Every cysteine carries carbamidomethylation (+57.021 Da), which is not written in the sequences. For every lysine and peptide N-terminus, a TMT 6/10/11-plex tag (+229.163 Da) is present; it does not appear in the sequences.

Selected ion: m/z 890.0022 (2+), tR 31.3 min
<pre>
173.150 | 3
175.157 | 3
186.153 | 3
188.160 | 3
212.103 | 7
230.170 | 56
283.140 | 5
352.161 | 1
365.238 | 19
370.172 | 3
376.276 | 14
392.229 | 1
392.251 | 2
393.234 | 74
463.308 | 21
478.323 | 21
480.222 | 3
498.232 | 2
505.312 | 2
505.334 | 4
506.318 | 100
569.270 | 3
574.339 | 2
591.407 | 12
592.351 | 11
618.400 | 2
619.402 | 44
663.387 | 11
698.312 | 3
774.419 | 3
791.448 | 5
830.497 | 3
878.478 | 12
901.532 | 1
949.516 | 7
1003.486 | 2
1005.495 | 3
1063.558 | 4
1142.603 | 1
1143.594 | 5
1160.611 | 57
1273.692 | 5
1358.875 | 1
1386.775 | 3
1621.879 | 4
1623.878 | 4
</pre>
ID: YLIPNASQAESK - 99%
PTMs: only the fixed ones | Formula: C74[13C]8H133N17[15N]2O24 | Monoisotopic mass: 1777.9980 Da | Explained intensity: 92% | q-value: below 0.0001 | Protein: 14-3-3 protein beta/alpha-A (ywhaba, Q5PRD0) | Residues: 104-115 | Precursor neutral mass: 1777.990 Da
Peak assignments: 376.276 [y_1 +K]; 463.308 [y_2 +S]; 592.351 [y_3 +E]; 663.387 [y_4 +A]; 791.448 [y_5 +Q]; 878.478 [y_6 +S]; 949.516 [y_7 +A]; 1063.558 [y_8 +N]; 1160.611 [y_9 +P]; 1273.692 [y_10 +I]; 1386.775 [y_11 +L]; 393.234 [b_1 +Y]; 506.318 [b_2 +L]; 619.402 [b_3 +I]; 830.497 [b_5 +PN]; 901.532 [b_6 +A]; 574.339 [y_3-18]; 774.419 [y_5-17]; 1142.603 [y_9-18]; 1143.594 [y_9-17]; 365.238 [a_1]; 478.323 [a_2]; 591.407 [a_3]; 212.103 [int(PN)]; 283.140 [int(PNA)]; 370.172 [int(PNAS)]; 498.232 [int(PNASQ)]; 569.270 [int(PNASQA)]; 230.170 [intact tag]

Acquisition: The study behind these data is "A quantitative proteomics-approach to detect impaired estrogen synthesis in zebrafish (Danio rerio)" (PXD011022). Derived from Danio rerio. The sample: material: testis; time: 21 days exposure. The proteins had been digested by trypsin. The experiment used Q Exactive as its mass spectrometer.